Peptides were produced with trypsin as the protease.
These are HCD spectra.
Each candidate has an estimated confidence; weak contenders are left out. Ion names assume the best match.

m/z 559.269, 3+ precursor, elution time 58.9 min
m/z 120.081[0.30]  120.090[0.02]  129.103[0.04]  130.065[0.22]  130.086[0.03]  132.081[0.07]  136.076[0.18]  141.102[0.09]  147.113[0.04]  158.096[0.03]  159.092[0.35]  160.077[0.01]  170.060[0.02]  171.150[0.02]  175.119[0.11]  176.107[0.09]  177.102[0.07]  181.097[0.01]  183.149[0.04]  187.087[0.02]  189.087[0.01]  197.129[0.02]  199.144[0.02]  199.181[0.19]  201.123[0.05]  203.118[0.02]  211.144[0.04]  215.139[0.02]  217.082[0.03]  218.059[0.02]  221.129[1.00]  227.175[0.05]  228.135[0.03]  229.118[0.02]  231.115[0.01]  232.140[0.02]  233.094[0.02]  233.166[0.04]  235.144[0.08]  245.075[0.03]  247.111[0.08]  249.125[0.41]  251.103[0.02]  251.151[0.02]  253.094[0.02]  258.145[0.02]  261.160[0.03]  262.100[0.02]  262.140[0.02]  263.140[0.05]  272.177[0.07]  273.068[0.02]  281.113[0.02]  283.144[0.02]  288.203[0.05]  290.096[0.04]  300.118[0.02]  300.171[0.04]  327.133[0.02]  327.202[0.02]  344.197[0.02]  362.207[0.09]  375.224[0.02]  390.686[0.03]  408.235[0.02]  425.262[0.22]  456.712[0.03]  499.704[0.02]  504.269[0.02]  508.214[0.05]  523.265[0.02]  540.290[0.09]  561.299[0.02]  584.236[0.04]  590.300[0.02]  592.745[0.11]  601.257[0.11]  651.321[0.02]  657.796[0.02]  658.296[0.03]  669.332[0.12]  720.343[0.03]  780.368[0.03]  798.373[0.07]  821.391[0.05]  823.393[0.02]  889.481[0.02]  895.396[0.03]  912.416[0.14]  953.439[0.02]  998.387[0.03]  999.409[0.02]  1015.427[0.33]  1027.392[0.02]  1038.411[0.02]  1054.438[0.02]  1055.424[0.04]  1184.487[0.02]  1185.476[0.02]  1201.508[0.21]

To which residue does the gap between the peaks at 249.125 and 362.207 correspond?
The two peaks differ by 113.082; this matches leucine or isoleucine (L/I), residue mass 113.084.

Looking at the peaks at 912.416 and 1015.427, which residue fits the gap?
Gap 103.011: cysteine (C), residue mass 103.009.

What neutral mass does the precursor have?
Evaluating 3 × (m/z − 1.00728) gives 1674.785 Da.

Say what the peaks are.
175.119: y1 | 288.203: y2 | 425.262: y3 | 540.290: y4 | 669.332: y5 | 798.373: y6 | 912.416: y7 | 456.712: y7(2+) | 1015.427: y8 | 508.214: y8(2+) | 1201.508: y9 | 601.257: y9(2+) | 657.796: y10(2+) | 249.125: b2 | 362.207: b3 | 408.235: y3-NH3 | 523.265: y4-NH3 | 651.321: y5-H2O | 780.368: y6-H2O | 390.686: y6-H2O(2+) | 895.396: y7-NH3 | 499.704: y8-NH3(2+) | 1184.487: y9-NH3 | 592.745: y9-NH3(2+) | 231.115: b2-H2O | 344.197: b3-H2O | 221.129: a2 | 199.181: internal-LI-CO | 217.082: internal-ED-CO | 218.059: internal-CN | 227.175: internal-LI | 233.166: internal-FL-CO | 245.075: internal-ED | 251.151: internal-HL | 253.094: internal-DH | 261.160: internal-FL | 262.100: internal-WC-CO | 272.177: internal-IW-CO | 290.096: internal-WC | 300.171: internal-IW | 120.081: F immonium | 159.092: W immonium

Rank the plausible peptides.
TFLIWCNEEDHLR
Est. probability: 99%

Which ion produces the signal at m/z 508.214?
Ion y8(2+) is the peak at m/z 508.214: the last 8 residues (CNEEDHLR), charge 2+.

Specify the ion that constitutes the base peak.
mz=221.129; ion=a2; description=the first 2 residues (TF), charge 1+, minus CO